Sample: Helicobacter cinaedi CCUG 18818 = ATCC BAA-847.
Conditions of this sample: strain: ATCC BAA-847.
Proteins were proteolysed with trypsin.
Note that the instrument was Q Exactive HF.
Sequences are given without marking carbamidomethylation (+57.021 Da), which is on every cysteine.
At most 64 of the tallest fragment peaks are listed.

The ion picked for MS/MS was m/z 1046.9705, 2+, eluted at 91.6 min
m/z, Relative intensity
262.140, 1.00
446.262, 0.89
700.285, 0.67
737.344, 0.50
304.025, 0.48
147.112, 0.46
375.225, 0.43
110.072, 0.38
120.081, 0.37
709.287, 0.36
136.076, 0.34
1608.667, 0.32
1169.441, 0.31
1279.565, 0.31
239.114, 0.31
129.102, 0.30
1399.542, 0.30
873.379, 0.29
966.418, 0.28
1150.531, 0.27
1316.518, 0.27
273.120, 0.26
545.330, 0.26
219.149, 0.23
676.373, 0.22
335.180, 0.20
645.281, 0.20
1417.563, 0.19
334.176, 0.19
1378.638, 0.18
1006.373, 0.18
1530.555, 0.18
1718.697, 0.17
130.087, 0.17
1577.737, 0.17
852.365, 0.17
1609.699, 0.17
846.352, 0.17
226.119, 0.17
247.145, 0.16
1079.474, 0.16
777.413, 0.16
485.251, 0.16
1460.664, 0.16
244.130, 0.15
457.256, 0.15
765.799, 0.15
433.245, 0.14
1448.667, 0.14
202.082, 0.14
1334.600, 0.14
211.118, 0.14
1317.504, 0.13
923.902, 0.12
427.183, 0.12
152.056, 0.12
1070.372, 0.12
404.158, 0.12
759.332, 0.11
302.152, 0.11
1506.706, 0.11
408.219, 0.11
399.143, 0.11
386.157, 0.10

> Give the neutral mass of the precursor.
2091.926 Da, obtained as 2 × (m/z − 1.00728).

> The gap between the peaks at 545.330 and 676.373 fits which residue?
The two peaks differ by 131.043; this matches methionine (M), residue mass 131.040.

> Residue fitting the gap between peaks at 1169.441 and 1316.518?
The distance between the peaks is 147.077, which fits the residue mass of phenylalanine (F), 147.068.

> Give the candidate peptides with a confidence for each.
FVTHCNSCYFTMVAIDK, high

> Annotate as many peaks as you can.
262.14 = y2+, 446.26 = y4+, 700.29 = b11-H2O++, 147.11 = y1+, 375.23 = y3+, 110.07 = Imm-H, 120.08 = Imm-F, 709.29 = b11++, 136.08 = Imm-Y, 1608.67 = y13+, 1169.44 = b9+, 239.11 = internal-TH, 129.10 = y1-H2O+, 1399.54 = b11-H2O+, 873.38 = y14++, 1316.52 = b10+, 545.33 = y5+, 219.15 = a2+, 676.37 = y6+, 645.28 = b5+, 1417.56 = b11+, 1006.37 = b8+, 1718.70 = b14+, 130.09 = y1-NH3+, 846.35 = b7+, 247.15 = b2+, 777.41 = y7+, 485.25 = b4+, 244.13 = y2-H2O+, 457.26 = a4+, 765.80 = b12-H2O++, 1448.67 = y12+, 202.08 = internal-NS, 1334.60 = y11+, 211.12 = internal-TH-CO, 923.90 = y15++, 759.33 = b6+, 302.15 = internal-MVA, 399.14 = internal-THC

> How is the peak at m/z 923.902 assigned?
m/z 923.902 corresponds to y15++, i.e. the last 15 residues (THCNSCYFTMVAIDK), charge 2+.

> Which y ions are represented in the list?
y1, y2, y3, y4, y5, y6, y7, y11, y12, y13, y14 and y15.

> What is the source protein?
Thioesterase family protein (HCCG_01054, A0ABN0BA66), residues 114 to 130 (other genes whose proteins hold it: 1).